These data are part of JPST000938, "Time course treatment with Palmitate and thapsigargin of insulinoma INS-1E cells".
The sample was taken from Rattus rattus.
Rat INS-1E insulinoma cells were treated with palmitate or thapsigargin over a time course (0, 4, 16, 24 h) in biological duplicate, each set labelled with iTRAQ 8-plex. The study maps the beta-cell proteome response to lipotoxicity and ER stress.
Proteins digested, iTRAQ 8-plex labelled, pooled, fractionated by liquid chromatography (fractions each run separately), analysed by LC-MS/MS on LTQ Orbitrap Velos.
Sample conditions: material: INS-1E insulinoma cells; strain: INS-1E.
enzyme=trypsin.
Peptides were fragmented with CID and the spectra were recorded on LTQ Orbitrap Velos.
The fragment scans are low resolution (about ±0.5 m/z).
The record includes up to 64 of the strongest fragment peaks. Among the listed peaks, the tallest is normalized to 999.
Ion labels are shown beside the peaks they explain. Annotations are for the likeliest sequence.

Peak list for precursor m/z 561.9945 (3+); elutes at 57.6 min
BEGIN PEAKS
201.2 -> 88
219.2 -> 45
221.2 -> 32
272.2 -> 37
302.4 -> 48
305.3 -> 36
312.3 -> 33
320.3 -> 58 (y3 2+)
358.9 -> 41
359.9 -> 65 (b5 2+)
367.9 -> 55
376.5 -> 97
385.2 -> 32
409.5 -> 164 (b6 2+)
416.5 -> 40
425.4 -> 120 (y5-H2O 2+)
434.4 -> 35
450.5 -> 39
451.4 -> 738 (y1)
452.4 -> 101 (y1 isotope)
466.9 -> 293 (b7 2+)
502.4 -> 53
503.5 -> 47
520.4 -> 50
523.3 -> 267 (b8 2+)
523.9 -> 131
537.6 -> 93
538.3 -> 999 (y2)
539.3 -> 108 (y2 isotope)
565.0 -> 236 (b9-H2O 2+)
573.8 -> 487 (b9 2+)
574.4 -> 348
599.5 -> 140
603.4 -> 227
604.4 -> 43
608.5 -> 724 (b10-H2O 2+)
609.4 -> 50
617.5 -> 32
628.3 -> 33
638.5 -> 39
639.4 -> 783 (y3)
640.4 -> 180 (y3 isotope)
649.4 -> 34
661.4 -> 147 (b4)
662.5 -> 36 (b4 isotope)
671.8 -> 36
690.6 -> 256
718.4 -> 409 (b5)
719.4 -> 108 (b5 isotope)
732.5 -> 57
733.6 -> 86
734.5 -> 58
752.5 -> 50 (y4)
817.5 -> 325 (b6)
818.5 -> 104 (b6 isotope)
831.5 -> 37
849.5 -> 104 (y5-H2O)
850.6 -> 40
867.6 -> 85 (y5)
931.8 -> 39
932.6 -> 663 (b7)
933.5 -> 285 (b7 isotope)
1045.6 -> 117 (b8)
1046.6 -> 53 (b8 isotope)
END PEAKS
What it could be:
1. [iTRAQ8plex]-AGDLGVDLTSK[iTRAQ8plex] (prob. 99%)
Error: -2.8 ppm | Explained intensity: 75% | Bonds covered: 7 of 10 | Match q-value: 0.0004 | Protein: Electron transfer flavoprotein subunit beta (Etfb, Q68FU3) | Residues: 211-221 | Neutral mass: 1682.962 Da | Residues the ladder does not order: A1-L4